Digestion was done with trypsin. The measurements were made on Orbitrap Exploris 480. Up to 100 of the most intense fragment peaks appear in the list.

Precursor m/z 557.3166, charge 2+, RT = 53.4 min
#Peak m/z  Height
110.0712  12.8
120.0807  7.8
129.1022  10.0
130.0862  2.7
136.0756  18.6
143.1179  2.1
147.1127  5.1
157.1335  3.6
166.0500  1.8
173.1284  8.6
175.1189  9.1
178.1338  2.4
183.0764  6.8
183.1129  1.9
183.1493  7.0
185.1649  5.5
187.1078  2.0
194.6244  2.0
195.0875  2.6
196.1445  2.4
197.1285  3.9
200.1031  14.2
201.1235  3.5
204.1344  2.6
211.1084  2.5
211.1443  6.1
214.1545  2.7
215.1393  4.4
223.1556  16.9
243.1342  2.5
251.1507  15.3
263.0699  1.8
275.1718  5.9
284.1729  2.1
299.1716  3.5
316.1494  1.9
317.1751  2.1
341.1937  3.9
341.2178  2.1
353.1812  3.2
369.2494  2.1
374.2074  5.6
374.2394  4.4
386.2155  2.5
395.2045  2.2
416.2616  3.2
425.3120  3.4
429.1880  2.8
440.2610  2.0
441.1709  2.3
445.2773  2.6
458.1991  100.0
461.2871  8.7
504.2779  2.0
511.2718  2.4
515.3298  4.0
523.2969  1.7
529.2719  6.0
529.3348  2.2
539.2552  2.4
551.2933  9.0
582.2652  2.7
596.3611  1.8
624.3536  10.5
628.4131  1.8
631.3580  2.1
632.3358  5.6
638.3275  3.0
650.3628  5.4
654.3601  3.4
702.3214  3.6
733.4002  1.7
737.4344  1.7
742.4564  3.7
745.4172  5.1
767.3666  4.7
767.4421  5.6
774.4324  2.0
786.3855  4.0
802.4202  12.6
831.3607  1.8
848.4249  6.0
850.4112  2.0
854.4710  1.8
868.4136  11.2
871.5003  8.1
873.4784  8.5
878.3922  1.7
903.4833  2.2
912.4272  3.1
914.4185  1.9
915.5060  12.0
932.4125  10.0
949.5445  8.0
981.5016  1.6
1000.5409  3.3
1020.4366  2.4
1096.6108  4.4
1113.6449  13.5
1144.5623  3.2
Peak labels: 175.1189 y1 +R, 416.2616 y3 +LQ, 515.3298 y4 +V, 628.4131 y5 +L, 742.4564 y6 +N, 871.5003 y7 +E, 1000.5409 y8 +E, 243.1342 b2 +LE, 854.4710 y7-17, 215.1393 a2
Assignment: LEENLVLQR
Reliability: fairly high, 90%
PTMs: none; Calculated mass: 1112.6190 Da; Precursor error: -0.3 ppm; Bond coverage: 7 of 8; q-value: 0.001
Probably co-isolated: HIPIYITEDM(ox)VGHK (3+, m/z 556.95): 147.1127 y1, 251.1507 b2, 284.1729 y2, 341.1937 y3, 440.2610 y4, 461.2871 b4, 624.3536 b5, 702.3214 y6, 737.4344 b6, 831.3607 y7, 932.4125 y8